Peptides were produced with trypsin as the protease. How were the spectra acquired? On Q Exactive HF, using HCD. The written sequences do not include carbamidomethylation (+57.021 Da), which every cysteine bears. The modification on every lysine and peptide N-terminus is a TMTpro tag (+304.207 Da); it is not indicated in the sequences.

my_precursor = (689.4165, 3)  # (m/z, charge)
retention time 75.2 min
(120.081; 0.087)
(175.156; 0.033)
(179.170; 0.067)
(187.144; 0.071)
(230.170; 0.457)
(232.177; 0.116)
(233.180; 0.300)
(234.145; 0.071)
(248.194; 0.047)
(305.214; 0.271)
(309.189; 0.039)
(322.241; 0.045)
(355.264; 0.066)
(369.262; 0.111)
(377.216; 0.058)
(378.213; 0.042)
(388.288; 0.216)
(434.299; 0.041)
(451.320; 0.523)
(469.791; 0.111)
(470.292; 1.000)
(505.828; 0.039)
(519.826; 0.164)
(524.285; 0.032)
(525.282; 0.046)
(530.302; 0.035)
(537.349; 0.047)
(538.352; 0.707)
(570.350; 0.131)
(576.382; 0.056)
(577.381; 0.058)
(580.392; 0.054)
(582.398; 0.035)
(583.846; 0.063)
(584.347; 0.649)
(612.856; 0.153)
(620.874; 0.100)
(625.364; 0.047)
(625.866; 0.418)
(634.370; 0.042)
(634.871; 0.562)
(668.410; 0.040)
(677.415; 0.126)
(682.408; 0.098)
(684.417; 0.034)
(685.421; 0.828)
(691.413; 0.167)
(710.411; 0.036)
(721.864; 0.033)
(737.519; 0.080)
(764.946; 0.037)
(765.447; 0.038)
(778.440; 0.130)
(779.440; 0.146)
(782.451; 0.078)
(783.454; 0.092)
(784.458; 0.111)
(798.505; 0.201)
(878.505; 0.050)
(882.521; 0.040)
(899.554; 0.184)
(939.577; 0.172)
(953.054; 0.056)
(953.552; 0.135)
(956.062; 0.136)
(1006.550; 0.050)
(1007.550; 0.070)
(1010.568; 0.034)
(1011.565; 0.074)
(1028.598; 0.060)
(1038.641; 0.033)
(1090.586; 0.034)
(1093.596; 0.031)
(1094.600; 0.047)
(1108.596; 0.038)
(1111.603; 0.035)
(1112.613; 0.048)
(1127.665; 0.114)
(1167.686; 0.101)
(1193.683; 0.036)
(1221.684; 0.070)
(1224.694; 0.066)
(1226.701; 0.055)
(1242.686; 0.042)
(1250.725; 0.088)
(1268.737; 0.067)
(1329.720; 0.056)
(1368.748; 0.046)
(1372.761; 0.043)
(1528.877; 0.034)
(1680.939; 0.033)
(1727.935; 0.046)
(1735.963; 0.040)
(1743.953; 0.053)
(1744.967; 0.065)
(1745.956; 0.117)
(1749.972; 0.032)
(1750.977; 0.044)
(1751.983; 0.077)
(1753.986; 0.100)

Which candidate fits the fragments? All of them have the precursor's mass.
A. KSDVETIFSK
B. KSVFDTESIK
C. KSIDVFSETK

Select A (KSDVETIFSK). Matches (b and y ions) = 22 for A, 5 for B and 5 for C.

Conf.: confident
Fragment ions: 451.320 = y1 | 538.352 = y2 | 685.421 = y3 | 798.505 = y4 | 899.554 = y5 | 1028.598 = y6 | 1127.665 = y7 | 1242.686 = y8 | 1329.720 = y9 | 737.519 = b1 | 369.262 = b1(2+) | 939.577 = b3 | 470.292 = b3(2+) | 1038.641 = b4 | 519.826 = b4(2+) | 1167.686 = b5 | 584.347 = b5(2+) | 1268.737 = b6 | 634.871 = b6(2+) | 691.413 = b7(2+) | 1528.877 = b8 | 764.946 = b8(2+) | 882.521 = y5-NH3 | 1011.565 = y6-NH3 | 1250.725 = b6-H2O | 625.866 = b6-H2O(2+) | 682.408 = b7-H2O(2+) | 120.081 = imm(F) | 305.214 = whole tag | 765.447 = b8(2+) isotope